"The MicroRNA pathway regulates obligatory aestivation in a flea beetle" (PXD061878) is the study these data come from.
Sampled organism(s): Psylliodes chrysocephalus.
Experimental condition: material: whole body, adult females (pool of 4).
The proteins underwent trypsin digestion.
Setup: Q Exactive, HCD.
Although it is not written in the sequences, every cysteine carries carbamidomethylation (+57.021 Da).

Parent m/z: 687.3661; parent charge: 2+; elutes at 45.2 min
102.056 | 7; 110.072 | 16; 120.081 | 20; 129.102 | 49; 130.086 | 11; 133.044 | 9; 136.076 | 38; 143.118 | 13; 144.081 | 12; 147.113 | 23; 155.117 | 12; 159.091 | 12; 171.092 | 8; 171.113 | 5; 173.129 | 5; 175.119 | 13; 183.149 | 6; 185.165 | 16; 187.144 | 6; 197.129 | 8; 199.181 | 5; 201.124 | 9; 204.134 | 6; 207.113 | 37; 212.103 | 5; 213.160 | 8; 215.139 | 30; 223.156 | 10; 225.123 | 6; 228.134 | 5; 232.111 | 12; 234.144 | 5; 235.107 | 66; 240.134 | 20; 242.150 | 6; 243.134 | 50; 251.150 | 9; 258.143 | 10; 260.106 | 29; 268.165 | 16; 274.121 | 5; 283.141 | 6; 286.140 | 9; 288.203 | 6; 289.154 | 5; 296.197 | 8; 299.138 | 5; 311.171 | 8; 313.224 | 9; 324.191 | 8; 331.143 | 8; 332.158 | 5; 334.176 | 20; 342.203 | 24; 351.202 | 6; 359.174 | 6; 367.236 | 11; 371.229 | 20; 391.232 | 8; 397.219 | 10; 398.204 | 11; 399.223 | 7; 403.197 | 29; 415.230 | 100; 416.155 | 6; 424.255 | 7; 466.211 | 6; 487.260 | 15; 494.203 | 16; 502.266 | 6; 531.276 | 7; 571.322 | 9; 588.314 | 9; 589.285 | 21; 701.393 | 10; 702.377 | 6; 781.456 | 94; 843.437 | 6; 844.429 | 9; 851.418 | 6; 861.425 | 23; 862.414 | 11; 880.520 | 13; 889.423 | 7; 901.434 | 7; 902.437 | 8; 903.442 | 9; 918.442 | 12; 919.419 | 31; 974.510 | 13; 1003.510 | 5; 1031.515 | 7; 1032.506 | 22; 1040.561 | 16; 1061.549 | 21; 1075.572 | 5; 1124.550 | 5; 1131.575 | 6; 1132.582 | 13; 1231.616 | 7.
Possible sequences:
1. AYVCVPLGVPNGK (99%)
Modifications: only the fixed ones; Formula: C62H100N16O17S; Bond coverage: 8 of 12; Protein match: Eukaryotic translation initiation factor 3 subunit F (PSYICH_LOCUS5008, A0A9P0GBX3); Species: Psylliodes chrysocephalus; Measured neutral mass: 1372.718 Da; Stretches of unproven order: A1-Y2, P6-L7, G8-V9, P10-N11
Peak annotations:
147.113	y1 +K
204.134	y2 +G
415.230	y4 +PN
571.322	y6 +GV
781.456	y8 +PL
391.232	y8 2+
880.520	y9 +V
1040.561	y10 +C
235.107	b2 +AY
334.176	b3 +V
494.203	b4 +C
129.102	y1-H2O
130.086	y1-NH3
397.219	y4-H2O
398.204	y4-NH3
207.113	a2
466.211	a4
268.165	int(PLG)
311.171	int(VPN)
359.174	int(VCV)
367.236	int(VPLG)
133.044	C(cam) immonium
136.076	Y immonium
Probably mixed in: KLAPIFDELAEK, 2+, precursor 687.39. Ions: b3 313.224, y7 851.418, y9 1061.549, y10 1132.582